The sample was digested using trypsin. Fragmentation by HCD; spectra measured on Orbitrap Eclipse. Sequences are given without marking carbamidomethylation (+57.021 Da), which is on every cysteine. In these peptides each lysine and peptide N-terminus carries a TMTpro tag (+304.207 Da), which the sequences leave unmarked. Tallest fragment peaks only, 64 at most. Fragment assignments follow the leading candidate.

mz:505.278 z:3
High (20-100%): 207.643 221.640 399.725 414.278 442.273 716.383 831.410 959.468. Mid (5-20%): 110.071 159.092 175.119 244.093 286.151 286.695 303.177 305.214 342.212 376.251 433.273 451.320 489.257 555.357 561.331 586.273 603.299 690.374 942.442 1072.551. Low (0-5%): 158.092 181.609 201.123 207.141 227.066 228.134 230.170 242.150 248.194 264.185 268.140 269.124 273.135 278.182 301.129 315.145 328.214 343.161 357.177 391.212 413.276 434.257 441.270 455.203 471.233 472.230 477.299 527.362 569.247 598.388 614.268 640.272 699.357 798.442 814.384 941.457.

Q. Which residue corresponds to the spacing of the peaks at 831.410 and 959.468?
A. With a residue mass of 128.059, glutamine (Q) matches the gap of 128.058.

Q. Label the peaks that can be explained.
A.
110.071 → imm. H
158.092 → y1-17
159.092 → imm. W
175.119 → y1
221.640 → b1^2
228.134 → int LN
242.150 → int IQ
244.093 → int QD
273.135 → int NW-28
278.182 → b2^2
286.151 → y2-17
301.129 → int NW
303.177 → y2
305.214 → cleaved tag
315.145 → int WQ
342.212 → b3^2
343.161 → int DLN
357.177 → int IQD
391.212 → b4-17^2
399.725 → b4^2
414.278 → a1
442.273 → b1
471.233 → y7-18^2
472.230 → y3-17
489.257 → y3
527.362 → a2
555.357 → b2
586.273 → y4-17
603.299 → y4
699.357 → y5-17
716.383 → y5
798.442 → b4
814.384 → y6-17
831.410 → y6
941.457 → y7-18
942.442 → y7-17
959.468 → y7
1072.551 → y8

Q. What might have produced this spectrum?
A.
* HIQDLNWQR, very strong

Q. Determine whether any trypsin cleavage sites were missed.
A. No, none.